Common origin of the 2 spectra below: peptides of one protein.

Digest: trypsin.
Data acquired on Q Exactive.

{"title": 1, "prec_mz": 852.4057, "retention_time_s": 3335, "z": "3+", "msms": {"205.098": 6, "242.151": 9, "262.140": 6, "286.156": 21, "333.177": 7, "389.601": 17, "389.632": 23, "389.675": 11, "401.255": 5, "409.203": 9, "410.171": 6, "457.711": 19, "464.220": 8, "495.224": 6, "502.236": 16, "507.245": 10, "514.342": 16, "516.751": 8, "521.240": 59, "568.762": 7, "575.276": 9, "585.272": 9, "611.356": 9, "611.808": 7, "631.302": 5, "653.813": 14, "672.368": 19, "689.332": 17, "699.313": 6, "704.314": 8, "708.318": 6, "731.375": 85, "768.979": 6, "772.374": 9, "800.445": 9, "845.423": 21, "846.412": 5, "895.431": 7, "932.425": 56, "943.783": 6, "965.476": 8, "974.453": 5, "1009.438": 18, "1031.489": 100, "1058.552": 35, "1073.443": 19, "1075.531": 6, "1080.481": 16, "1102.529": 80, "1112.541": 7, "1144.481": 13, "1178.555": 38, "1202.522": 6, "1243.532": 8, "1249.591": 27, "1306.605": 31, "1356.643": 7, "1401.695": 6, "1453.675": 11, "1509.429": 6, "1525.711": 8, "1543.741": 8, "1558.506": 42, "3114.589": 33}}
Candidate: HGKDHEIDVAFGAFGENPIGMADK
ID confidence: 0.99
Peak annotations: internal FG 205.098 | y2 262.140 | y3 333.177 | b7 2+ 409.203 | b8-H2O 2+ 457.711 | y4 464.220 | internal DHEI 495.224 | b9-H2O 2+ 507.245 | y5 521.240 | b5 575.276 | internal PIGMAD 585.272 | b12 2+ 653.813 | b13 2+ 689.332 | b6 704.314 | y7 731.375 | y8 845.423 | p-H2O 3+ 846.412 | b8 932.425 | y9 974.453 | b9 1031.489 | b10 1102.529 | y11 1178.555 | b11 1249.591 | b12 1306.605 | y14 1453.675

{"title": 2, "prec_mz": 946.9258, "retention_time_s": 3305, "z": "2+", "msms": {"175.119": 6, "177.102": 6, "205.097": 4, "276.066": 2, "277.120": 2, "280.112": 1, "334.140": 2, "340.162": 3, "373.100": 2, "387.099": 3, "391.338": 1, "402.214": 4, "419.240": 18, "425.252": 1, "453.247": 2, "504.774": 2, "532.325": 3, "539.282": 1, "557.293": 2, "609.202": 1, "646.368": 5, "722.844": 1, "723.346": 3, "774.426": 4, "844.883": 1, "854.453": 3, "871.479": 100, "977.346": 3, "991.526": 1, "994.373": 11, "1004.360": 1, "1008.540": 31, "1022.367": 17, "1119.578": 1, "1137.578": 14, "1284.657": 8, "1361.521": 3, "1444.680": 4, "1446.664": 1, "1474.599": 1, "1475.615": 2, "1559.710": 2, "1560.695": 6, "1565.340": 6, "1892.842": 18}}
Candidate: GFEDC(cam)FEHPQNIPFR
ID confidence: 0.99
Peak annotations: y1 175.119 | a2 177.102 | b2 205.097 | internal DC(cam) 276.066 | internal FE 277.120 | b3 334.140 | internal PQN 340.162 | y3-NH3 402.214 | y3 419.240 | internal PQNI 453.247 | y8 2+ 504.774 | y4 532.325 | b5 609.202 | y5 646.368 | y11 2+ 722.844 | y6 774.426 | y13 2+ 844.883 | y7-NH3 854.453 | y7 871.479 | a8 994.373 | b8-H2O 1004.360 | y8 1008.540 | b8 1022.367 | y9-H2O 1119.578 | y9 1137.578 | y10 1284.657 | b11 1361.521 | y11 1444.680 | b12 1474.599 | y12 1559.710 | p 1892.842

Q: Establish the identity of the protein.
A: L-ascorbate 6-phosphate lactonase (ulaG, A0A0B7GSZ2, Treponema phagedenis).

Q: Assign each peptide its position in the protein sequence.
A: HGKDHEIDVAFGAFGENPIGMADK (249-272), GFEDCFEHPQNIPFR (350-364).

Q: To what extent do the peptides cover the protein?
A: The coverage comes to 39 of 367 residues, or 11%.